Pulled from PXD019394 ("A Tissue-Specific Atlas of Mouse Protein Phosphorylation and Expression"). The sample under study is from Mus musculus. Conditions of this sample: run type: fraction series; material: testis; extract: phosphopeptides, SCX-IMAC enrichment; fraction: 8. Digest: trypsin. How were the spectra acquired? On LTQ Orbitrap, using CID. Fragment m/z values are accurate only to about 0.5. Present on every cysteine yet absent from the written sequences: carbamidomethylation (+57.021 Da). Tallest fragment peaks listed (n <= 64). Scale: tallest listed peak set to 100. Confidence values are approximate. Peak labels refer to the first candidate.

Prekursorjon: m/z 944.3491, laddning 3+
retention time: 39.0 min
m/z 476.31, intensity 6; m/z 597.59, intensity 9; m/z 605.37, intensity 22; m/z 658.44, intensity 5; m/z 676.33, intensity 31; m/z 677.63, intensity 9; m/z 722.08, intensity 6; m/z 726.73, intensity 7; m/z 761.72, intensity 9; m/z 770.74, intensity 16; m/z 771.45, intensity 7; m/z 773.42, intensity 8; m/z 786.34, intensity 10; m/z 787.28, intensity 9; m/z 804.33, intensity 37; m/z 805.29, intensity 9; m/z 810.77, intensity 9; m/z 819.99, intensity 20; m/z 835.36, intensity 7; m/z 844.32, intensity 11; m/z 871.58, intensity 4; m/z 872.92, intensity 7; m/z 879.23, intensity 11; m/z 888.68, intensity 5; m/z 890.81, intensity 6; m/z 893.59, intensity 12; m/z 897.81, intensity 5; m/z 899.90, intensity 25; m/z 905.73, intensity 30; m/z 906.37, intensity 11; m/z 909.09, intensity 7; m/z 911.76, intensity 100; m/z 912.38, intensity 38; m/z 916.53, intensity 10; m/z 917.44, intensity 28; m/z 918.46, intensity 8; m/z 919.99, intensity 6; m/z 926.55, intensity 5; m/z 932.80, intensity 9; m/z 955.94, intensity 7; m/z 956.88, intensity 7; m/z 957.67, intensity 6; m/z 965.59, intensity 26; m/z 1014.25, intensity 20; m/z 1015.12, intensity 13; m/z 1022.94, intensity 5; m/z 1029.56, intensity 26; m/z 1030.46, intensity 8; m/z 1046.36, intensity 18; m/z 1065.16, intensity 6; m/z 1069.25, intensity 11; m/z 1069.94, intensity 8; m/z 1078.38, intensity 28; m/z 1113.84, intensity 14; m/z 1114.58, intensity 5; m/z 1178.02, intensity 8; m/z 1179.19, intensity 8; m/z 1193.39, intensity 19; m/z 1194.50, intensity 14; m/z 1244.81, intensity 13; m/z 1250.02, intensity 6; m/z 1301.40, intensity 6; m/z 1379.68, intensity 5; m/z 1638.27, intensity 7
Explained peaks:
mz,ion
476.31,y4
605.37,y5 +E
676.33,y6 +A
804.33,y7 +Q
917.44,y8 +I
1046.36,y9 +E
1193.39,y10 +F
597.59,y10^2
1379.68,y12 +GE
906.37,y16^2
1178.02,y21^2
726.73,b13^2
819.99,b15^2 +GE
893.59,b16^2 +F
1014.25,b18^2 +EI
1078.38,b19^2 +Q
786.34,y7-H2O
835.36,b8-H3PO4
677.63,b13-H3PO4^2
770.74,b15-H3PO4^2
810.77,b15-H2O^2
844.32,b16-H3PO4^2
909.09,b17-H3PO4^2
965.59,b18-H3PO4^2
1065.16,b20-H3PO4^2
1244.81,b23-H3PO4^2
1029.56,b19-H3PO4^2 or y9-NH3
1113.84,b20^2 or y20^2
911.76,prec-H3PO4^3
918.46,y8 M+1
1194.50,y10 M+1
Sequence: T[Phospho]GAS[Phospho]QGRDSDSDDGEFEIQAEDDAR
Probability: 0.35
Next best: TGAS[Phospho]QGRDS[Phospho]DSDDGEFEIQAEDDAR (0.25); TGAS[Phospho]QGRDSDS[Phospho]DDGEFEIQAEDDAR (0.20); TGASQGRDS[Phospho]DS[Phospho]DDGEFEIQAEDDAR (0.15)
Positional isomers that this scan does not fully resolve.
Protein match: ATP-dependent RNA helicase DDX54 (Ddx54, Q8K4L0); Protein positions: 30-54; Observed mass: 2830.025 Da